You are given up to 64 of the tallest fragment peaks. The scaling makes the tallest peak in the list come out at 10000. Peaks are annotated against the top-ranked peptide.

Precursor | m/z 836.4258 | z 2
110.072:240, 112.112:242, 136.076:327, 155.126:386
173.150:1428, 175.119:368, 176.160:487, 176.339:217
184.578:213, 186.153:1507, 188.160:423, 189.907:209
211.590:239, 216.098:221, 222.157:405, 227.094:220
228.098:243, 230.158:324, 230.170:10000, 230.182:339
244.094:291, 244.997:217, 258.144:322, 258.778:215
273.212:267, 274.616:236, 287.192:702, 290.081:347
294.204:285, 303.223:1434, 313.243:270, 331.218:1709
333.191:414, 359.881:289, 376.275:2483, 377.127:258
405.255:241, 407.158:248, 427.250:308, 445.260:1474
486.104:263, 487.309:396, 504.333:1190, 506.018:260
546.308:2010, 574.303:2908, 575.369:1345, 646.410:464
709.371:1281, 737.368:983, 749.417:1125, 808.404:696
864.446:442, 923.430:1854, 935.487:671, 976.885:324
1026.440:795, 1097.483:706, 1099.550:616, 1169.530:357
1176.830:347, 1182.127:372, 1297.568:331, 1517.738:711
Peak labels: 376.275 = y1 +K[TMT6plex]; 504.333 = y2 +Q; 575.369 = y3 +A; 646.410 = y4 +A; 749.417 = y5 +C; 864.446 = y6 +D; 935.487 = y7 +A; 331.218 = b1 +[TMT6plex]-T; 445.260 = b2 +N; 574.303 = b3 +E; 737.368 = b4 +Y; 808.404 = b5 +A; 923.430 = b6 +D; 1026.440 = b7 +C; 1097.483 = b8 +A; 487.309 = y2-NH3; 427.250 = b2-H2O; 303.223 = a1; 546.308 = a3; 709.371 = a4; 216.098 = internal NE-CO; 244.094 = internal NE; 290.081 = internal ADC; 407.158 = internal NEY; 136.076 = Imm-Y; 230.170 = cleaved tag
Top hit: [TMT6plex]-TNEYADCAAQK[TMT6plex] [99%]
PTMs: a TMT 6/10/11-plex tag on the N-terminus and a TMT 6/10/11-plex tag on K11 | Chemical formula: C65[13C]8H116N16[15N]2O24S | Error: +1.8 ppm | Bond coverage: 10 of 10 | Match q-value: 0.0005 | Protein: Late embryogenesis abundant protein ECP63-like domain-containing protein (KIW84_062107, A0A9D5A5D8) | Location: 157-167 | Measured neutral mass: 1670.837 Da

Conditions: Organism: Lathyrus oleraceus subsp. oleraceus. Sample details: material: seed protein isolate. The digesting enzyme was trypsin. The instrument was Q Exactive, and the fragmentation method was HCD.